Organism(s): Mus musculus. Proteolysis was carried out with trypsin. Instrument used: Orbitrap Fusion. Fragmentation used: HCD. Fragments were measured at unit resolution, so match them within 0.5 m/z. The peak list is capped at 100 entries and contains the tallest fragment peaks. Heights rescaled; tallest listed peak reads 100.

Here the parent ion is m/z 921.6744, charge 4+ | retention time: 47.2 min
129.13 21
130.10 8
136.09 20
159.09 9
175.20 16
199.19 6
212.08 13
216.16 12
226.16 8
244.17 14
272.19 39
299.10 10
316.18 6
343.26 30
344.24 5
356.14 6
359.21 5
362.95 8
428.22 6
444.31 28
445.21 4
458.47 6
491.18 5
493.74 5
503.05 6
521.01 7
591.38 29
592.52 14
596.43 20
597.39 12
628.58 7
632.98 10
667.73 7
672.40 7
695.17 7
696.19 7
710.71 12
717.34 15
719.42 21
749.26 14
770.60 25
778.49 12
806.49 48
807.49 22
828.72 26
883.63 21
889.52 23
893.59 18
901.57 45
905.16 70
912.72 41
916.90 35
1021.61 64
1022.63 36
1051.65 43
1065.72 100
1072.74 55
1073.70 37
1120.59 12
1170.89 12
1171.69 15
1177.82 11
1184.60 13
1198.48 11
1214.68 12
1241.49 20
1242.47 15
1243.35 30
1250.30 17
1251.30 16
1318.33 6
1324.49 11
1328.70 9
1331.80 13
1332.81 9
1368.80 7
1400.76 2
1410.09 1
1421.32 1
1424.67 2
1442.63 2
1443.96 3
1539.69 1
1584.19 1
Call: unidentified
Precursor neutral mass: 3682.668 Da